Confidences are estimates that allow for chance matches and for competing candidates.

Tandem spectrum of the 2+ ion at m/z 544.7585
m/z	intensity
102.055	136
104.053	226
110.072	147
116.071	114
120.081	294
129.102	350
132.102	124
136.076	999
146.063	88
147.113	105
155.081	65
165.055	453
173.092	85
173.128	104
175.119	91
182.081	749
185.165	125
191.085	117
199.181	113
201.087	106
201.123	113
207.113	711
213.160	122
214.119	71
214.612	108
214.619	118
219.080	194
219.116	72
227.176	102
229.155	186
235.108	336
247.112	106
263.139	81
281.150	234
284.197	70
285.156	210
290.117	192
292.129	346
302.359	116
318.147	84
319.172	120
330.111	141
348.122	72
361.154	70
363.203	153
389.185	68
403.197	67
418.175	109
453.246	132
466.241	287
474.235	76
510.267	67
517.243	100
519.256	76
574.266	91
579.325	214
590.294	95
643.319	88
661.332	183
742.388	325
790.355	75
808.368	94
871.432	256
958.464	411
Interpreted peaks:
182.08  y1
281.15  y2
235.11  b2
292.13  b3
519.26  b6
590.29  b7
661.33  b8
808.37  b9
263.14  y2-18
643.32  b8-18
790.36  b9-18
207.11  a2
214.12  int GVG
285.16  int GVGA
290.12  int AAM[Oxidation]
318.15  int AM[Oxidation]V
361.15  int AAAM[Oxidation]
389.19  int AAM[Oxidation]V
104.05  immonium M
136.08  immonium Y
Proposed sequence: AYGVGAAAM[Oxidation]VY
Confidence: 99%
Modifications: oxidation on M9; Molecular formula: C49H73N11O15S; Monoisotopic mass: 1087.5008 Da; Matched intensity: 43%; Cleavages seen: 7 of 10; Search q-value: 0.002; Stretches of unproven order: A1-Y2, V4-A6

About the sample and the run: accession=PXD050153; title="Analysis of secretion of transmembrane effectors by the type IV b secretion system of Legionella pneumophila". Source organism: Legionella pneumophila. The digest was prepared with trypsin. Note that the data were acquired on Q Exactive with HCD fragmentation.